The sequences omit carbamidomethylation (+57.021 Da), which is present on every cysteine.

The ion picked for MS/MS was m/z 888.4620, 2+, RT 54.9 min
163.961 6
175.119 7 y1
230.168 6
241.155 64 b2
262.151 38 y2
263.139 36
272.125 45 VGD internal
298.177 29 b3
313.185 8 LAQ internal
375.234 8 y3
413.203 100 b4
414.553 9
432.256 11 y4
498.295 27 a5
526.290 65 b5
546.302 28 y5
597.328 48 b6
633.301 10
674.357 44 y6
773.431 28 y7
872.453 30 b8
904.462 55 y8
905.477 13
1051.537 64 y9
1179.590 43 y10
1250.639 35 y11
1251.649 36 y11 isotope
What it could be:
#1 [Formyl]-IVGDLAQFMVQNGLSR (confidence 0.90)
Modifications: formylation on the N-terminus
Formula: C77H126N22O24S
Error: +3.3 ppm
Explained intensity: 91%
Bond coverage: 14 of 15
Protein: Pyruvate carboxylase, mitochondrial (PC, P11498)
Precursor neutral mass: 1774.909 Da
Order taken from the database: I1-V2

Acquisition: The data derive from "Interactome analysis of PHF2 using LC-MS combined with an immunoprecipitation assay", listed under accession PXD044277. Sample origin: Homo sapiens. Sample conditions: strain: HepG2; material: cells; genotype: overexpression of Flag/SBP-tagged PHF2; extract: streptavidin affinity pull-down; treatment: bait: Flag/SBP-PHF2. Digest: trypsin. Acquisition: HCD on Q Exactive.